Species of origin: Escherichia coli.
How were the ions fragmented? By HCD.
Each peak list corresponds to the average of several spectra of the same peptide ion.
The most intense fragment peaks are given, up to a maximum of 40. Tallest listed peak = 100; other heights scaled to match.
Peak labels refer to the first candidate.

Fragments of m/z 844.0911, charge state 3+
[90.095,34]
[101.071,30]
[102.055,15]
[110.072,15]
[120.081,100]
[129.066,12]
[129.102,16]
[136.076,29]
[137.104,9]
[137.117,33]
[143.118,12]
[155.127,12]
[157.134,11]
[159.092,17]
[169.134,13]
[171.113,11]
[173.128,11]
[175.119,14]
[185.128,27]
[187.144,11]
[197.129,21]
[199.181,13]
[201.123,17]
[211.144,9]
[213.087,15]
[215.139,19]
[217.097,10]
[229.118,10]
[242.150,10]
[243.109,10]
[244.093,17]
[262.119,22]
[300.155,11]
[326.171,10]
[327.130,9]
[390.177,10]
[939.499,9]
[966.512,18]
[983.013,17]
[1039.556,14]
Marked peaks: 120.081 F immonium | 136.076 Y immonium | 185.128 y1 | 966.512 y8 | 102.055 a1 | 300.155 y2 | 242.150 int(AGI)
ID: EAGINVDYVLEFDVPDELIVDR[Label:13C(6)15N(4)] - 0.60